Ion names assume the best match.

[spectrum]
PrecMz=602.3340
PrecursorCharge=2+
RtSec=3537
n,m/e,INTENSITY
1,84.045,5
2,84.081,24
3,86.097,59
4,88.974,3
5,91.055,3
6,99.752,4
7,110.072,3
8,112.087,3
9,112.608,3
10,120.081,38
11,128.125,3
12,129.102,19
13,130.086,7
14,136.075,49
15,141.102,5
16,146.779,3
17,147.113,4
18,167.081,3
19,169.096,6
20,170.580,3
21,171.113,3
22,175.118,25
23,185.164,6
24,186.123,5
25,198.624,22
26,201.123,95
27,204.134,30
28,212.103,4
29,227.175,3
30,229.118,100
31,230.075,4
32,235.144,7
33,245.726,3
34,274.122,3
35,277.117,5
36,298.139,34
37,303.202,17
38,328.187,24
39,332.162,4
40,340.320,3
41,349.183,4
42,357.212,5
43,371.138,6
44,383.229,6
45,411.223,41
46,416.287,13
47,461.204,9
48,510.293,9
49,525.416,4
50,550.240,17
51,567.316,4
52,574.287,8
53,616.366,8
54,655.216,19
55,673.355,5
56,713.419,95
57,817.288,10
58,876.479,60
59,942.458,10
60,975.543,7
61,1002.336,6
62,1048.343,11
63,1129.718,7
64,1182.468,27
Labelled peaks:
147.113,y1 +K
204.134,y2 +G
303.202,y3 +V
416.287,y4 +I
616.366,y6 +AE
713.419,y7 +P
357.212,y7++
876.479,y8 +Y
975.543,y9 +V
229.118,b2 +DL
328.187,b3 +V
129.102,y1-H2O
130.086,y1-NH3
186.123,y2-H2O
201.123,a2
141.102,int PA-CO
169.096,int PA
298.139,int PAE
332.162,int YPA
411.223,int PAEI
461.204,int YPAE
510.293,int PAEIV
567.316,int PAEIVG
84.045,immonium E-H2O
84.081,immonium K-NH3
86.097,immonium L/I
136.075,immonium Y
Best match: DLVYPAEIVGK
Confidence: firm
Precursor error: -1.0 ppm
Species: Schistosoma mansoni
Neutral mass: 1202.653 Da
Residues whose order the peaks leave open: D1-L2, A6-E7

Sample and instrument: Source organism: Schistosoma mansoni. Digest: trypsin. Instrument used: Q Exactive HF.